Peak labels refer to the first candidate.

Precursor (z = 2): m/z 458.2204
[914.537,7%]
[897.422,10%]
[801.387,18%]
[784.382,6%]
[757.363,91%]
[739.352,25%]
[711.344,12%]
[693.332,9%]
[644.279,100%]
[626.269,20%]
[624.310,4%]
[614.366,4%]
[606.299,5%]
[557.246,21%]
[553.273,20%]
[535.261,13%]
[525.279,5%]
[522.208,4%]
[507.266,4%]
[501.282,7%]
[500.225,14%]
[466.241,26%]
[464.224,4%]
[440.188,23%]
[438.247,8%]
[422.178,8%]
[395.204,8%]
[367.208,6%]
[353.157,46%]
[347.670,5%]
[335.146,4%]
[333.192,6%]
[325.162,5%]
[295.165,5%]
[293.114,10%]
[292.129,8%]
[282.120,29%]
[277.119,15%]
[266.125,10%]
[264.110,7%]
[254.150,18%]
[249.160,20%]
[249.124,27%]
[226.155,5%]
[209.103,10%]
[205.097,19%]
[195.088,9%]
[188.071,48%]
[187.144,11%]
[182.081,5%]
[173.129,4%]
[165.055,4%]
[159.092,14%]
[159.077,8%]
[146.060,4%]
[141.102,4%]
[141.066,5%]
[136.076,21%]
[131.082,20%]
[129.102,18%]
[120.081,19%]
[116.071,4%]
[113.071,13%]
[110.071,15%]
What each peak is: 110.071 imm(H); 131.082 a2; 141.066 b2-H2O; 159.077 b2; 159.092 imm(W); 195.088 internal GH; 205.097 y1; 209.103 internal HA; 254.150 b3-H2O; 264.110 internal SGH-H2O; 266.125 internal GHA; 282.120 internal SGH; 292.129 y2; 353.157 internal SGHA; 395.204 internal LSGH; 500.225 y4; 525.279 a6; 535.261 b6-H2O; 553.273 b6; 557.246 y5; 606.299 b7-H2O; 624.310 b7; 626.269 y6-H2O; 644.279 y6; 693.332 b8-H2O; 711.344 b8; 739.352 y7-H2O; 757.363 y7
Peptide: GTLSGHASW (prob. 99%)
Mods: none
Monoisotopic mass: 914.4246 Da
Bond coverage: 7 of 8
Source protein: Superkiller complex protein 8 (SKIC8, Q9GZS3)
Position in protein: 226-234
Species: Homo sapiens
Measured neutral mass: 914.426 Da
Residues the ladder does not order: G1-T2

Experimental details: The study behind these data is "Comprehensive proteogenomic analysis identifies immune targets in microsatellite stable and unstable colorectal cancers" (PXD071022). The biological material was derived from Homo sapiens. Recorded for this sample: material: primary tumor tissue (colon); clinical group: colorectal adenocarcinoma; extract: HLA class I peptides (W6/32 immunoprecipitation). Protease: none. Instrument of acquisition: Orbitrap Ascend.